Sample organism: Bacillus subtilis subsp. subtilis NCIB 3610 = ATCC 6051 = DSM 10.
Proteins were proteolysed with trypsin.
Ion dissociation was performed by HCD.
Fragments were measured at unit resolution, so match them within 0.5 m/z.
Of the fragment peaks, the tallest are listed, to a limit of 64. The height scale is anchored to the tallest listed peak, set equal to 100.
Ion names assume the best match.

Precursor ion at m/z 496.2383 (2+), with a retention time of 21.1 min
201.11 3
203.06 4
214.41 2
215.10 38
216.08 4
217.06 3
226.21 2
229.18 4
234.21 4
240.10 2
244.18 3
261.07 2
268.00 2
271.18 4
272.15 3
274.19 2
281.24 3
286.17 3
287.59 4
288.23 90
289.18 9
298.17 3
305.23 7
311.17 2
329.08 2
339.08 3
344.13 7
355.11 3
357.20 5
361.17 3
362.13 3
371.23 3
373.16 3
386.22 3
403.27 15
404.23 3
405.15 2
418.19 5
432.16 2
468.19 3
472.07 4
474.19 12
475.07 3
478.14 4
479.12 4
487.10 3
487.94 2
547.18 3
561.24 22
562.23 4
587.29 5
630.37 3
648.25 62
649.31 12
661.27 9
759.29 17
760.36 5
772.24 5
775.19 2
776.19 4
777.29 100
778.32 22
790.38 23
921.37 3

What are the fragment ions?
- y2 +IR, 288.23
- y3 +D, 403.27
- y4 +A, 474.19
- y5 +S, 561.24
- y6 +S, 648.25
- y7 +E, 777.29
- b2 +DV, 215.10
- b3 +E, 344.13
- y2-NH3, 271.18
- y3-NH3, 386.22
- y6-H2O, 630.37
- y7-H2O, 759.29
- y3 M+1, 404.23
- y4 M+1, 475.07
- y5 M+1, 562.23
- y6 M+1, 649.31
- y7 M+1, 778.32

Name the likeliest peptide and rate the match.
DVESSADIR
Probability: 0.99

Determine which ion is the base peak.
m/z: 777.29 | Ion: y7 | Description: the last 7 residues (ESSADIR), charge 1+

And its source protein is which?
Serine protease Do-like HtrB (htrB, Q9R9I1), residues 411 to 419.

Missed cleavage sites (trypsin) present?
No, none.

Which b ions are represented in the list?
b2 and b3.